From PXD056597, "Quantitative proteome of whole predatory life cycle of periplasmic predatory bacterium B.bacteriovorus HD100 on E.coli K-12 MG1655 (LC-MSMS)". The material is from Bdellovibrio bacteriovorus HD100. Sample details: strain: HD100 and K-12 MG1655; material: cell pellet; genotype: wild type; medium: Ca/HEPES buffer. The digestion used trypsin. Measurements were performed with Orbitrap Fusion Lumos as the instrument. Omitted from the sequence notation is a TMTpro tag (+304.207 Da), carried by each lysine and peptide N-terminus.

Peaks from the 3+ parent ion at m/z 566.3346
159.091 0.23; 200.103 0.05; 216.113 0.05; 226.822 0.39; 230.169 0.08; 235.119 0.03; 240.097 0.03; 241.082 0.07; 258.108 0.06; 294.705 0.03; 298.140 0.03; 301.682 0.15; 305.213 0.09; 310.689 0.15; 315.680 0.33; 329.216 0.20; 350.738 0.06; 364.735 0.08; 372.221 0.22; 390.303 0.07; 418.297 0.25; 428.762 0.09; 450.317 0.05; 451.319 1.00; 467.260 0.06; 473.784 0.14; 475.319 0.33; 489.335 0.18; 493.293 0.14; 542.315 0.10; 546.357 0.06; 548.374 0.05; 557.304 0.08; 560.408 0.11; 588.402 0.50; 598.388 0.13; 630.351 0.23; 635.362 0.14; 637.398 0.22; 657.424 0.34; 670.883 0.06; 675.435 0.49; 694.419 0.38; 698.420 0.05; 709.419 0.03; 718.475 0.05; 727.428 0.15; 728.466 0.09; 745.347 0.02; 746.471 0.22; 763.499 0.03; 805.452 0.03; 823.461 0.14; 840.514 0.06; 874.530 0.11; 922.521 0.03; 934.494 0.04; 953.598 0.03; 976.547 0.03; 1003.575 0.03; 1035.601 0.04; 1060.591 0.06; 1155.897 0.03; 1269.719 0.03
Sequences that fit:
- LGLSAQEGWK (99%)
Calculated mass: 1695.9805 Da | Error: +0.9 ppm | Explained intensity: 58% | Bonds covered: 9 of 9 | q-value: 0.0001 | Organism: Bdellovibrio bacteriovorus | Observed mass: 1695.982 Da
Peak annotations: 451.319 [y(1)]; 588.402 [b(3)]; 675.435 [b(4)]; 694.419 [y(3)]; 657.424 [b(4)-18]; 475.319 [b(2)]; 418.297 [b(1)]; 159.091 [imm(W)]; 637.398 [y(2)]; 746.471 [b(5)]; 310.689 [y(2)-17^2]; 823.461 [y(4)]; 560.408 [a(3)]; 874.530 [b(6)]; 728.466 [b(5)-18]; 305.213 [tag ion]; 390.303 [a(1)]; 1060.591 [b(8)]; 258.108 [internal QE]; 467.260 [y(5)-18^2]; 200.103 [internal AQ]; 718.475 [a(5)]; 934.494 [y(5)-17]; 805.452 [y(4)-18]; 1003.575 [b(7)]; 240.097 [internal QE-18]
Likely interfering peptide: TSHILIEFK [z=3] - 493.293 [b(2)]; 598.388 [y(2)]; 630.351 [b(3)]; 727.428 [y(3)]; 840.514 [y(4)]; 953.598 [y(5)]